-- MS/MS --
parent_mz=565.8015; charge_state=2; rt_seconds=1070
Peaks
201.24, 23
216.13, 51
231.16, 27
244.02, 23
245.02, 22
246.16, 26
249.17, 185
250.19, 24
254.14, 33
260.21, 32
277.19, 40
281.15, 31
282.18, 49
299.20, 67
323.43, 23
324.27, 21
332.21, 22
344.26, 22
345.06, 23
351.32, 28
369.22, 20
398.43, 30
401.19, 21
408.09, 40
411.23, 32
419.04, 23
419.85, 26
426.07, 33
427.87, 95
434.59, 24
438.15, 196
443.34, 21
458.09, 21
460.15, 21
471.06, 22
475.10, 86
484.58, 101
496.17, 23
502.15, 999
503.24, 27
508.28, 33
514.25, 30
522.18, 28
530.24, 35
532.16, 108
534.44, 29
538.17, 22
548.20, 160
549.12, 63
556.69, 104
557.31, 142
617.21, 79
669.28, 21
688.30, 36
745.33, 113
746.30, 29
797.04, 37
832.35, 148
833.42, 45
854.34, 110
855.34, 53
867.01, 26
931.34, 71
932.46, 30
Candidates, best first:
1) YIGGAHGQTVK (0.99)
Mods: none; Chemical formula: C50H79N15O15; Calculated mass: 1129.5880 Da; Error: +0.4 ppm; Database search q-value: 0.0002; Source protein: Peptidoglycan-N-acetylmuramic acid deacetylase PdaC (pdaC, O34798); Stretches of unproven order: Y1-I2, G3-A5, Q8-T9, V10-K11
Peak identities: a2 at 249.17 | y9 at 854.34 | y5 at 532.16 | precursor-H2O(2+) at 556.69 | y9(2+) at 427.87 | y4 at 475.10 | y9 isotope at 855.34 | y5-H2O at 514.25 | y2 at 246.16 | y6 at 669.28

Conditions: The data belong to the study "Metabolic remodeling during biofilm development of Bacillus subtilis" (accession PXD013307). Species sampled: Bacillus subtilis subsp. subtilis NCIB 3610 = ATCC 6051 = DSM 10. The sample: strain: NCIB 3610; material: pellicle biofilm cells; time: 28 h. Digestion: trypsin. Acquired with HCD fragmentation. Fragments were measured at unit resolution, so match them within 0.5 m/z.